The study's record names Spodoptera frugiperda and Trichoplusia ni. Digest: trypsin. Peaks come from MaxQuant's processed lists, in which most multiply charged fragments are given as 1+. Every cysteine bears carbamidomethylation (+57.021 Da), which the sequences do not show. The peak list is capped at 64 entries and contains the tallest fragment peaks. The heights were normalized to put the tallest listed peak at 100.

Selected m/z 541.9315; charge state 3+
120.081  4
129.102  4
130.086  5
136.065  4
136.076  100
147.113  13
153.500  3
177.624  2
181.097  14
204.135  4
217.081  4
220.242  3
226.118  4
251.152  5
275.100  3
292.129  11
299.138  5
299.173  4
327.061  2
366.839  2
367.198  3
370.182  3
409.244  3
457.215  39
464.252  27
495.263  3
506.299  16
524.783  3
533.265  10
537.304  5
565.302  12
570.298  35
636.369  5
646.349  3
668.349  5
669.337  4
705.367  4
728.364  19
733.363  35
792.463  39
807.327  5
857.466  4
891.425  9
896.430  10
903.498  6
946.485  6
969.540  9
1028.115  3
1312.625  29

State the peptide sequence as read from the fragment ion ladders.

Since the precursor at m/z 541.9315 has charge 3+, its neutral mass is 1622.773 Da.

From the C-terminus, the y series, with water plus one proton (19.018) as its origin:
y1 147.113: +128.095 = K
y2 204.135: +57.022 = G
y3 367.198: +163.063 = Y
y4 464.252: +97.054 = P
y5 565.302: +101.050 = T
y6 728.364: +163.062 = Y
y7 891.425: +163.061 = Y
Intact peptide (MH+) less the final y ion: 732.35 = a gap, left open

b ladder (N-terminus first), start = proton (1.007):
b? 457.215: +456.208 = a gap, left open
b? 570.298: +113.083 = L/I
b? 733.363: +163.065 = Y
b? 896.430: +163.067 = Y

Sequence with mass gaps: [gap 456.208]LYYYTPYGK. Leu and Ile weigh the same, so both are written L.

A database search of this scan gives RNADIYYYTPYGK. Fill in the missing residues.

456.208 = RNAD (calculated 456.208)
Total: 1622.773 Da calculated, 1622.773 Da from the precursor.

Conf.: confident, 99%
Annotation:
- y1-H2O, 129.102
- y1-NH3, 130.086
- Imm-Y, 136.076
- y1, 147.113
- y2, 204.135
- y3, 367.198
- b4, 457.215
- y4, 464.252
- y5, 565.302
- b5, 570.298
- a6, 705.367
- y6, 728.364
- b6, 733.363
- y7, 891.425
- b7, 896.430